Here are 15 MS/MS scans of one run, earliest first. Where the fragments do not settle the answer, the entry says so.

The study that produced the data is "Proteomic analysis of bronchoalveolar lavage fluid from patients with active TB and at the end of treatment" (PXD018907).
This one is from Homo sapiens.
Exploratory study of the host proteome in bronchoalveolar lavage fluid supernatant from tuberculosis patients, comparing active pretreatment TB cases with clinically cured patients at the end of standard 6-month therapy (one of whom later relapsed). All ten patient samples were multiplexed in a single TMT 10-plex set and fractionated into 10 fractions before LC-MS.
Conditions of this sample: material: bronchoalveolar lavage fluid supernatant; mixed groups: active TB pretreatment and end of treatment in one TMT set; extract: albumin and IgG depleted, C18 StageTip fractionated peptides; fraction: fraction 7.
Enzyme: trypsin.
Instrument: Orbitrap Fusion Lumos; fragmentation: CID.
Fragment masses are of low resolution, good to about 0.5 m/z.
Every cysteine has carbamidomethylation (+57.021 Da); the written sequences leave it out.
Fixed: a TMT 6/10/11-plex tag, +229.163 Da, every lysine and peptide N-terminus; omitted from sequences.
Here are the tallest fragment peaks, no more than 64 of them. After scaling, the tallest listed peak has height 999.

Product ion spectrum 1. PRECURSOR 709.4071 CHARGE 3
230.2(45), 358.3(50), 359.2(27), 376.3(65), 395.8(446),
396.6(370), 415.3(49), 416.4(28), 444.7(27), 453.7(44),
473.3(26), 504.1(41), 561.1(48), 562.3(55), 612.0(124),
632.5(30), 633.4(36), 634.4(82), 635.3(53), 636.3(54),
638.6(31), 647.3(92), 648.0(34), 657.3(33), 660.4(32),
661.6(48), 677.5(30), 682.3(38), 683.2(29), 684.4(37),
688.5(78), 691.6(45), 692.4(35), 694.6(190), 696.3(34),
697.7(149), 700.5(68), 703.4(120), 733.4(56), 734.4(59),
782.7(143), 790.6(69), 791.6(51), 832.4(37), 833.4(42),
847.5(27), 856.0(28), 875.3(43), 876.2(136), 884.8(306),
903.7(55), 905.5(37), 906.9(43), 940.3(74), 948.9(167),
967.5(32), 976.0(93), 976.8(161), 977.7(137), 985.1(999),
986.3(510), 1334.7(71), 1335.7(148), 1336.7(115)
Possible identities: not identified

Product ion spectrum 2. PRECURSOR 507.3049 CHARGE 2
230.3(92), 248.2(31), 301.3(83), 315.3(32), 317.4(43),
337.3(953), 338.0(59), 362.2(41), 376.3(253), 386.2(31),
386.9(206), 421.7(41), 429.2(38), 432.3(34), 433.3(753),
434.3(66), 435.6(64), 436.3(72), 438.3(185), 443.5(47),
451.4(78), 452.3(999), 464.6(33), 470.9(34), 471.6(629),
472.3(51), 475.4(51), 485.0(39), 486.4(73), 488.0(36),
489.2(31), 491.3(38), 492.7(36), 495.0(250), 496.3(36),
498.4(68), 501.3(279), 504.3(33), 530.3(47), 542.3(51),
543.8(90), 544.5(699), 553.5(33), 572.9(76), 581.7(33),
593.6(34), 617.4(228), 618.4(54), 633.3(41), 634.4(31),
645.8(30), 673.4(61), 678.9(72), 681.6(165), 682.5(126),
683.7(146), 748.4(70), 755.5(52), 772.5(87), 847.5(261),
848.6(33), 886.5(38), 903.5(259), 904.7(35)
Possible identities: none found

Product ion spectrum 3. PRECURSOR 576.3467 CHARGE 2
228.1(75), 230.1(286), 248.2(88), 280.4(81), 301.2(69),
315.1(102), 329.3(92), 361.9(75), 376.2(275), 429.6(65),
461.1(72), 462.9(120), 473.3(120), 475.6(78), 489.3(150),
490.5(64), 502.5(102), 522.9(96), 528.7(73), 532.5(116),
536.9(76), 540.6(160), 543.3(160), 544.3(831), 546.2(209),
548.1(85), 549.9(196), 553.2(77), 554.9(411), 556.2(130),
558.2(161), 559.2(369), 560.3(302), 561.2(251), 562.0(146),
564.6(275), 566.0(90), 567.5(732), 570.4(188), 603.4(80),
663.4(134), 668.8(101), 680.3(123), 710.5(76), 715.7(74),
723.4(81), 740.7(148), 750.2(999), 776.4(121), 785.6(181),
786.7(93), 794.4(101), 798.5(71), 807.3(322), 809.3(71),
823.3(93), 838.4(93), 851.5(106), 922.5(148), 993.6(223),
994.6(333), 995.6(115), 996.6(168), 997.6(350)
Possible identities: {"AGMSSLK": "60%"}
Annotation:
* 301.2 = b1
* 376.2 = y1
* 461.1 = a3
* 489.3 = y2 or b3
* 558.2 = b4-18 or y3-18
* 567.5 = precursor-18^2
* 663.4 = y4 or b5
* 776.4 = b6
* 794.4 = y5
* 851.5 = y6

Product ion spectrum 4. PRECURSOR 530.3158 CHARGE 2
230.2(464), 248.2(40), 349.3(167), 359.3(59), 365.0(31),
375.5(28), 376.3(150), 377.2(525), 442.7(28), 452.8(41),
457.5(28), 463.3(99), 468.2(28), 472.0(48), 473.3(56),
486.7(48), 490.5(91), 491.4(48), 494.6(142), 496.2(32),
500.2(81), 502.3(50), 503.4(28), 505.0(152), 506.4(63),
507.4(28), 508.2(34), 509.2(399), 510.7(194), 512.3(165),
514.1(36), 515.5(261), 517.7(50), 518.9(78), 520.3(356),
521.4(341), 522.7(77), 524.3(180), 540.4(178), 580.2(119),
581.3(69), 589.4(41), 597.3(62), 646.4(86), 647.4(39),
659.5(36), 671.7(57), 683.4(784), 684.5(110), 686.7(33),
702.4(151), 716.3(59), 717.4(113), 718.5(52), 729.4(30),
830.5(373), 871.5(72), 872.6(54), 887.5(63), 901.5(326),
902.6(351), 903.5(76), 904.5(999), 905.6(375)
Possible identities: unidentified

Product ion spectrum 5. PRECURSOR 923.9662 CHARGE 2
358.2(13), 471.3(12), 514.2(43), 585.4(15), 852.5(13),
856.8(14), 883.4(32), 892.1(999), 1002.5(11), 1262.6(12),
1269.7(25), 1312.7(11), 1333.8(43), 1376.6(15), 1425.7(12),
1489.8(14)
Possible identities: {"QLGCGWAM(+15.99)LAPGNAR": "90%"}
Cleavages seen: 5 of 14 | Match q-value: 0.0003 | Order taken from the database: G3-A7, M8-L9, P11-R15
Annotation:
* 471.3 = b2
* 514.2 = y5
* 585.4 = y6
* 1002.5 = b7
* 1262.6 = b9
* 1333.8 = b10
* 1376.6 = y13
* 1489.8 = y14

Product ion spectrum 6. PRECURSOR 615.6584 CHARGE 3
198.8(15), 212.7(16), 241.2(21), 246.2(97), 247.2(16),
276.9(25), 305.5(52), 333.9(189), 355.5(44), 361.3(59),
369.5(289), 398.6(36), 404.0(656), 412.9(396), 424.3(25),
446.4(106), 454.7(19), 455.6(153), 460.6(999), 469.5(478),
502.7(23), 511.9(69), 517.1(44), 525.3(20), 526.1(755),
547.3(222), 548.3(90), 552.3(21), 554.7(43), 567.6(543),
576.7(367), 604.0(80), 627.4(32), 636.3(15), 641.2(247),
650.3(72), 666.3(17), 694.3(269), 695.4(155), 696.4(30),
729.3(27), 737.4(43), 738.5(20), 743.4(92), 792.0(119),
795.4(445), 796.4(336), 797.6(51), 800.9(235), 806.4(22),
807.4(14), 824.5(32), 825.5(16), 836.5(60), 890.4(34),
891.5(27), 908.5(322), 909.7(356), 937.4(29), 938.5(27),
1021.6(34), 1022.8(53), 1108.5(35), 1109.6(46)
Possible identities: {"GHGAGGASILTFWDAR": "99%"}
Cleavages seen: 12 of 15 | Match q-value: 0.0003 | Order taken from the database: G1-H2, A15-R16
Annotation:
* 241.2 = b3^2
* 246.2 = y2
* 276.9 = b4^2
* 333.9 = b6^2
* 361.3 = y3
* 369.5 = b7^2
* 404.0 = b8-18^2
* 412.9 = b8^2
* 424.3 = b2
* 469.5 = b9^2
* 526.1 = b10^2
* 547.3 = y4
* 548.3 = y4 isotope
* 552.3 = b4
* 554.7 = y9^2
* 567.6 = b11-18^2
* 576.7 = b11^2
* 666.3 = b6
* 694.3 = y5
* 695.4 = y5 isotope
* 737.4 = b7
* 738.5 = b7 isotope
* 795.4 = y6
* 824.5 = b8
* 825.5 = b8 isotope
* 890.4 = y7-18
* 908.5 = y7
* 937.4 = b9
* 1021.6 = y8
* 1108.5 = y9

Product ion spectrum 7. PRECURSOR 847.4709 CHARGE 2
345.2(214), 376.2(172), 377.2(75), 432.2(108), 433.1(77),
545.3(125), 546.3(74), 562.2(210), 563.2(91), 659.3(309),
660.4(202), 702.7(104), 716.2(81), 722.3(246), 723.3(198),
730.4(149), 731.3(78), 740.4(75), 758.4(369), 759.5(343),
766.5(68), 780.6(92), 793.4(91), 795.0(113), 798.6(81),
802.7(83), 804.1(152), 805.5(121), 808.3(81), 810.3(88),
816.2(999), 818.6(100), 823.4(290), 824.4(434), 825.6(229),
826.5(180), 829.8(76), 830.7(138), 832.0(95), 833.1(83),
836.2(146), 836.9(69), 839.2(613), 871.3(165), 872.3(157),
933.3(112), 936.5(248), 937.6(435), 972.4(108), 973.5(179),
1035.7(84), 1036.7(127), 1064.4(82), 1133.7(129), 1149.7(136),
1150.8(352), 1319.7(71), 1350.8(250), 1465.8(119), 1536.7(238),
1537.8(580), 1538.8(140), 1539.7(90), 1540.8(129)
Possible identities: {"DSLNVLTCWK": "99%"}
Cleavages seen: 9 of 9 | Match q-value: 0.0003 | Order taken from the database: none
Annotation:
* 345.2 = b1
* 376.2 = y1
* 432.2 = b2
* 545.3 = b3
* 562.2 = y2
* 563.2 = y2 isotope
* 659.3 = b4
* 722.3 = y3
* 730.4 = a5
* 740.4 = b5-18
* 758.4 = b5
* 823.4 = y4
* 871.3 = b6
* 936.5 = y5
* 972.4 = b7
* 1035.7 = y6
* 1149.7 = y7

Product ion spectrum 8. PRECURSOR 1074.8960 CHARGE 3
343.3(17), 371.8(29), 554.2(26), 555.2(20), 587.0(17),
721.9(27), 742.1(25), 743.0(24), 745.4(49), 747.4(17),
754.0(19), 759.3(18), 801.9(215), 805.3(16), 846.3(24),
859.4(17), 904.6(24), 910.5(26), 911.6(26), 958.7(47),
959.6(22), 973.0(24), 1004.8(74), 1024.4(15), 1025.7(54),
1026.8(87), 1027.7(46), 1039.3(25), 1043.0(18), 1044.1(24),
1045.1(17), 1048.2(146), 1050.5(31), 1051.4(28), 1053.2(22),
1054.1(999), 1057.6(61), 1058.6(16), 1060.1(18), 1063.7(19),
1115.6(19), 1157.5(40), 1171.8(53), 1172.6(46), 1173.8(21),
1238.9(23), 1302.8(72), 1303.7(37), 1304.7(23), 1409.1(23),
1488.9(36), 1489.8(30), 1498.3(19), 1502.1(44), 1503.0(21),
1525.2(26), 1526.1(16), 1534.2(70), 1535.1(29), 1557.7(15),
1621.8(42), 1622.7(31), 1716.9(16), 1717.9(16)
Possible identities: {"LM(+15.99)EQYGTPNNIDIWMGGVSEPLKR": "99%"}
Cleavages seen: 9 of 23 | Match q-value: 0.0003 | Order taken from the database: M2-Q4, G6-D12, W14-M15, S19-E20, P21-R24
Annotation:
* 343.3 = b1
* 371.8 = y4^2
* 801.9 = y12^2
* 910.5 = b5
* 958.7 = y6
* 959.6 = y6 isotope
* 1026.8 = b15^2
* 1057.6 = y7
* 1058.6 = y7 isotope
* 1171.8 = y9
* 1172.6 = y9 isotope
* 1238.9 = y20^2
* 1488.9 = y11
* 1621.8 = b12
* 1622.7 = b12 isotope

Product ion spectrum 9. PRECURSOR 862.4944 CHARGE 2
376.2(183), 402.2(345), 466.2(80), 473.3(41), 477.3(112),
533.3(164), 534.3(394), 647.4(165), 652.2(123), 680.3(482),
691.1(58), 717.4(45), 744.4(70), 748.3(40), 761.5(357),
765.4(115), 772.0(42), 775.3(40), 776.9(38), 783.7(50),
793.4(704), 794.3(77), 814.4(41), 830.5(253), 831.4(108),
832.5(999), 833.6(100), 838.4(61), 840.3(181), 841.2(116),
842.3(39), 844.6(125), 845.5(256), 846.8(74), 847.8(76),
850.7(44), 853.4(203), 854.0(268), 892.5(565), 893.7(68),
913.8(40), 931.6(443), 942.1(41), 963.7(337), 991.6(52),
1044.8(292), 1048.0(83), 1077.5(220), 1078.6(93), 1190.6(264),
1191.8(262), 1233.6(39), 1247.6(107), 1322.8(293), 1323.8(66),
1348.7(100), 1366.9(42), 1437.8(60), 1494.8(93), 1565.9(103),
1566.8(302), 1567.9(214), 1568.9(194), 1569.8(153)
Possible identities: {"GDMFLVANLGTK": "99%"}
Cleavages seen: 11 of 11 | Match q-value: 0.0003 | Order taken from the database: none
Annotation:
* 376.2 = y1
* 402.2 = b2
* 477.3 = y2
* 533.3 = b3
* 534.3 = y3
* 647.4 = y4
* 680.3 = b4
* 744.4 = y5-17
* 761.5 = y5
* 765.4 = a5
* 775.3 = b5-18
* 793.4 = b5
* 794.3 = b5 isotope
* 814.4 = y6-18
* 832.5 = y6
* 833.6 = y6 isotope
* 853.4 = precursor-18^2
* 892.5 = b6
* 893.7 = b6 isotope
* 931.6 = y7
* 963.7 = b7
* 1044.8 = y8
* 1077.5 = b8
* 1078.6 = b8 isotope
* 1190.6 = b9
* 1247.6 = b10
* 1322.8 = y10
* 1323.8 = y10 isotope
* 1348.7 = b11
* 1437.8 = y11

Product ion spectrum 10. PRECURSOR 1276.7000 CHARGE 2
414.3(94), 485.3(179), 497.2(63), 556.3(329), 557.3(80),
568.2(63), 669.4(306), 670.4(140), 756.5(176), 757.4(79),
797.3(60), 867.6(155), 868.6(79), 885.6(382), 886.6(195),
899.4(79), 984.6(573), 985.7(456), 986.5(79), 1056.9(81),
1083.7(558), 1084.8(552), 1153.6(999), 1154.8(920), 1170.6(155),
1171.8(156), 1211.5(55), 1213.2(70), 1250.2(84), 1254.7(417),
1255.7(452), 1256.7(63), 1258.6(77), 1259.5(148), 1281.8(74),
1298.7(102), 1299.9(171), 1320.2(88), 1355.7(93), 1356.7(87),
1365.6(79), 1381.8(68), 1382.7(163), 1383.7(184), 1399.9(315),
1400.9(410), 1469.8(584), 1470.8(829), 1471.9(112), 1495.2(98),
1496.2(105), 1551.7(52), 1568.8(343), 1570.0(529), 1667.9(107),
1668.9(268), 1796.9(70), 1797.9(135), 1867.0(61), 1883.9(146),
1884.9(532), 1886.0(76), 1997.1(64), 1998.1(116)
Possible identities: {"LAAAISEVVSQTPASTTQAGAPPR": "99%"}
Cleavages seen: 14 of 23 | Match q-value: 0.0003 | Order taken from the database: L1-A2, P13-T16, T17-Q18, G20-R24
Annotation:
* 414.3 = b2
* 485.3 = b3
* 497.2 = y5
* 556.3 = b4
* 557.3 = b4 isotope
* 568.2 = y6
* 669.4 = b5
* 670.4 = b5 isotope
* 756.5 = b6
* 757.4 = b6 isotope
* 797.3 = y8
* 867.6 = b7-18
* 868.6 = b7-18 isotope
* 885.6 = b7
* 886.6 = b7 isotope
* 984.6 = b8
* 985.7 = b8 isotope
* 1083.7 = b9
* 1153.6 = y12
* 1154.8 = y12 isotope
* 1170.6 = b10
* 1254.7 = y13
* 1281.8 = b11-17
* 1298.7 = b11
* 1365.6 = y14-17
* 1381.8 = b12-18
* 1382.7 = y14
* 1399.9 = b12
* 1469.8 = y15
* 1551.7 = y16-17
* 1568.8 = y16
* 1667.9 = y17
* 1796.9 = y18
* 1867.0 = y19-17
* 1883.9 = y19
* 1997.1 = y20

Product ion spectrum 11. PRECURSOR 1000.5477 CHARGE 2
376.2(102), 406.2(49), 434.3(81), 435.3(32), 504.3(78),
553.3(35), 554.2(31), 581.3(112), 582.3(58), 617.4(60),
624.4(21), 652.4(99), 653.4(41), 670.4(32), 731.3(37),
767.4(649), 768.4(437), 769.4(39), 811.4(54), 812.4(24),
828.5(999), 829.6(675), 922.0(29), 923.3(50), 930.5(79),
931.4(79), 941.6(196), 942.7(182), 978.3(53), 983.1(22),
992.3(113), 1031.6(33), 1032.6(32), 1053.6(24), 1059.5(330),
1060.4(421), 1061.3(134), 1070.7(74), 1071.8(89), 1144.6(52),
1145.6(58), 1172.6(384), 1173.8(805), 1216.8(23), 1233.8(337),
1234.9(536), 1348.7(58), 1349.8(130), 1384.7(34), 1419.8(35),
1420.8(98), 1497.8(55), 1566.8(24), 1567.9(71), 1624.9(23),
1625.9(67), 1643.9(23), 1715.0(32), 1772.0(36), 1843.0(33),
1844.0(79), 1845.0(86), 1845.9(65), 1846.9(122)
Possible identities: {"GFFADYEIPNLQK": "99%"}
Cleavages seen: 11 of 12 | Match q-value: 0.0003 | Order taken from the database: G1-F2
Annotation:
* 376.2 = y1
* 406.2 = a2
* 434.3 = b2
* 435.3 = b2 isotope
* 504.3 = y2
* 553.3 = a3
* 581.3 = b3
* 582.3 = b3 isotope
* 617.4 = y3
* 624.4 = a4
* 652.4 = b4
* 653.4 = b4 isotope
* 731.3 = y4
* 767.4 = b5
* 828.5 = y5
* 829.6 = y5 isotope
* 930.5 = b6
* 941.6 = y6
* 992.3 = precursor-17^2
* 1031.6 = a7
* 1053.6 = y7-17
* 1059.5 = b7
* 1070.7 = y7
* 1144.6 = a8
* 1172.6 = b8
* 1216.8 = y8-17
* 1233.8 = y8
* 1348.7 = y9
* 1419.8 = y10
* 1566.8 = y11
* 1624.9 = b12

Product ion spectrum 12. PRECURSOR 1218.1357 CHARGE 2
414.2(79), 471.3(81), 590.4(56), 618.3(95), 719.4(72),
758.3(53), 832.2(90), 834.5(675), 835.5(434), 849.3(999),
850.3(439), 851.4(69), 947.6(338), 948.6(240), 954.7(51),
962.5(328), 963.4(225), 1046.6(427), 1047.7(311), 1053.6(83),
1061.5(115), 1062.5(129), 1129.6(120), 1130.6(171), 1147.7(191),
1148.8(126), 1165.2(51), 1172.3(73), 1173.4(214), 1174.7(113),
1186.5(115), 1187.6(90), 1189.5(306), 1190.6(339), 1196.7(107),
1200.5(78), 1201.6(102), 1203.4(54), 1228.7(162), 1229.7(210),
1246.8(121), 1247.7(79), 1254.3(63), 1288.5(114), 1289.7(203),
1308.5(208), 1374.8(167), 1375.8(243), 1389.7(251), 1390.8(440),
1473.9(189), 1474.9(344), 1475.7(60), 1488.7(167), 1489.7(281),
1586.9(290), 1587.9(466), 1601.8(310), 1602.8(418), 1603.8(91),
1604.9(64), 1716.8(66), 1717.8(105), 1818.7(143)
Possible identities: {"ALGFTDIVTVQVLPQCECR": "99%"}
Cleavages seen: 12 of 18 | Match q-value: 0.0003 | Order taken from the database: A1-L2, P14-R19
Annotation:
* 414.2 = b2
* 471.3 = b3
* 590.4 = a4
* 618.3 = b4
* 719.4 = b5
* 834.5 = b6
* 835.5 = b6 isotope
* 849.3 = y6
* 850.3 = y6 isotope
* 947.6 = b7
* 948.6 = b7 isotope
* 962.5 = y7
* 963.4 = y7 isotope
* 1046.6 = b8
* 1047.7 = b8 isotope
* 1061.5 = y8
* 1129.6 = b9-18
* 1147.7 = b9
* 1148.8 = b9 isotope
* 1189.5 = y9
* 1228.7 = b10-18
* 1246.8 = b10
* 1247.7 = b10 isotope
* 1288.5 = y10
* 1374.8 = b11
* 1389.7 = y11
* 1473.9 = b12
* 1488.7 = y12
* 1586.9 = b13
* 1601.8 = y13
* 1716.8 = y14

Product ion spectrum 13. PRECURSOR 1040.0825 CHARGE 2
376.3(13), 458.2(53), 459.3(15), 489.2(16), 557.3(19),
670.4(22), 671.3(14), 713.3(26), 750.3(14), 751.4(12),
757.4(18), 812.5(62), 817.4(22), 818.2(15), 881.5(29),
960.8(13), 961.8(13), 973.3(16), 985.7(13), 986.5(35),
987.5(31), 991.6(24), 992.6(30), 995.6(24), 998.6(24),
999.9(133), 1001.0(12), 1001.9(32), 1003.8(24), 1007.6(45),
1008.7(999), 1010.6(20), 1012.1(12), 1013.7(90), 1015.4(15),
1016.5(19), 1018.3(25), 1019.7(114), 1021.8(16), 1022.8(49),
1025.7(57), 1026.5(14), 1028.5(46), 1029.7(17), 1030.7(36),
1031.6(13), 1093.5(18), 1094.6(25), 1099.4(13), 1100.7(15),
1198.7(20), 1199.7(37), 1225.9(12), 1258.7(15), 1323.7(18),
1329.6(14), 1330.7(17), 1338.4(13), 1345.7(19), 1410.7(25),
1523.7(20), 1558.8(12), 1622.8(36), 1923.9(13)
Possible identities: {"LDVLSNDLVMNM(+15.99)LK": "70%", "LDVLSNDLVM(+15.99)NMLK": "15%"}
Localization is not certain.
Annotation, assuming the first:
* 376.3 = y1
* 458.2 = b2
* 459.3 = b2 isotope
* 670.4 = b4
* 881.5 = y5
* 986.5 = b7
* 1198.7 = b9

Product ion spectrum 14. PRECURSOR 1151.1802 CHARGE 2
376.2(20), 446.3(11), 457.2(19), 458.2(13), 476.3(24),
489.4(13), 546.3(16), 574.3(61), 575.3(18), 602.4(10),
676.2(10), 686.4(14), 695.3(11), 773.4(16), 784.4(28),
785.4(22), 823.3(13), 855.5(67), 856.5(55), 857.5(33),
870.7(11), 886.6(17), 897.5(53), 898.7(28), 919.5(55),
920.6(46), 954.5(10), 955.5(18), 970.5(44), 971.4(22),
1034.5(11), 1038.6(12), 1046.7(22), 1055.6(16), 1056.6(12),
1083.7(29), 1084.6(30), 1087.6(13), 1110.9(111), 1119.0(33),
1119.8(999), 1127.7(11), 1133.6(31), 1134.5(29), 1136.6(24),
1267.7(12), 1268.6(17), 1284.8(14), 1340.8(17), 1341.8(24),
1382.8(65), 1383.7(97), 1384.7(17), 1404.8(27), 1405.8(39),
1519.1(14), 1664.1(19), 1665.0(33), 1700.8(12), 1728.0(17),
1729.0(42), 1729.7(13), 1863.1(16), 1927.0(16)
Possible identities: {"ESQPLLGTVIDGM(+15.99)LLLK": "90%"}
Cleavages seen: 7 of 16 | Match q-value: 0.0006 | Order taken from the database: E1-Q3, P4-L5, G7-I10, G12-L15
Annotation:
* 376.2 = y1
* 489.4 = y2
* 574.3 = b3
* 575.3 = b3 isotope
* 784.4 = b5
* 855.5 = y14-18^2
* 897.5 = b6
* 919.5 = y6
* 1136.6 = b9-18
* 1267.7 = b10
* 1382.8 = b11
* 1404.8 = y11

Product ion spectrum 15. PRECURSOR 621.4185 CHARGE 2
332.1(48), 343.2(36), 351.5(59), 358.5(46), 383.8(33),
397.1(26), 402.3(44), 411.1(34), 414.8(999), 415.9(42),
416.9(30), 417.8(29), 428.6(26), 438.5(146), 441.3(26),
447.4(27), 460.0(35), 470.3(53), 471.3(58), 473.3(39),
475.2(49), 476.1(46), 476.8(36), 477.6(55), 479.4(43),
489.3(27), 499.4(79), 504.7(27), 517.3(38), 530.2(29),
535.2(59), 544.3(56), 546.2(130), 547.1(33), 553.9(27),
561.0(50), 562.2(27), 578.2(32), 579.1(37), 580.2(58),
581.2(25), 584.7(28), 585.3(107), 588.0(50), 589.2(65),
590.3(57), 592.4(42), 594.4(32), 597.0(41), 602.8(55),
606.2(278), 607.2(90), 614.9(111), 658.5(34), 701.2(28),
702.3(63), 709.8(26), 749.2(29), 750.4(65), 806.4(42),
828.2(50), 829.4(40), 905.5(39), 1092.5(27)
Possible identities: no peptide assigned